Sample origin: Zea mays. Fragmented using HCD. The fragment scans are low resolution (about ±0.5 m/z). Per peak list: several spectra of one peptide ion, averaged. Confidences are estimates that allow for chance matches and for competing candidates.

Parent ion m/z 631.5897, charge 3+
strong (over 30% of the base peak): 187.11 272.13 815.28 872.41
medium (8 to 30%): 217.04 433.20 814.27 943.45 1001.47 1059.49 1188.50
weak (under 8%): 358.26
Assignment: GEGEKEDS(ph)EDEAAPPPR
Estimated confidence: highly likely, 90%
Other candidates: none close
Formula: C73H114N21O36P
Bonds covered: 2 of 16
Order taken from the database: G1-E2, G3-P15, P16-R17
Fragment ions: 187.11: b2 | 272.13: y2 | 814.27: b8-H3PO4 | 943.45: b9-H3PO4